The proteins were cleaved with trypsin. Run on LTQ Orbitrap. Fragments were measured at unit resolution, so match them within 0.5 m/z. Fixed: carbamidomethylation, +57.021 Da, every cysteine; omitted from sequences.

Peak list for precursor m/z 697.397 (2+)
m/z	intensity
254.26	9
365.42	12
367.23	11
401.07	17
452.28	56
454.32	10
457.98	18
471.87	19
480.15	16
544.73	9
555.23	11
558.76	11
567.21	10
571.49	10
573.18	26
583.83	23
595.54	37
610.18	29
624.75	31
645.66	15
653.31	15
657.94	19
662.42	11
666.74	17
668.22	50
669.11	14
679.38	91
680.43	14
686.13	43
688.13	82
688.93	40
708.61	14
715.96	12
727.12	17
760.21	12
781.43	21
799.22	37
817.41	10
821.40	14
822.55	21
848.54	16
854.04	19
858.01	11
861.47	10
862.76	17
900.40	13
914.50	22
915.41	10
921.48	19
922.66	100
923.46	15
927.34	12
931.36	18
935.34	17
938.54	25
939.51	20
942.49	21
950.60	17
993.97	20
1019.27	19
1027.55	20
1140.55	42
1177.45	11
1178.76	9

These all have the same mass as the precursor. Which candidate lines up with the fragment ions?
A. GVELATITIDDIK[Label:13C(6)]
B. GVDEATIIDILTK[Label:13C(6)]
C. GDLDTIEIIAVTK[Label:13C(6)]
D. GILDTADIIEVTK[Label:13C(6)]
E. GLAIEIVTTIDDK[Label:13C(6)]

Choice B (GVDEATIIDILTK[Label:13C(6)]). Looking at matched b and y ions, we get 3 for A, 17 for B, 6 for C, 8 for D and 1 for E.

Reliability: almost certain
Peak identities:
ion	m/z
y2	254.26
y3	367.23
y4	480.15
y5	595.54
y6	708.61
y7	821.40
y8	922.66
b4	401.07
b6	573.18
b7	686.13
b8	799.22
b9	914.50
b10	1027.55
b11	1140.55
b6-H2O	555.23
b7-H2O	668.22
b8-H2O	781.43
parent-H2O++	688.13
b7-H2O 13C	669.11
b9 13C	915.41
y8 13C	923.46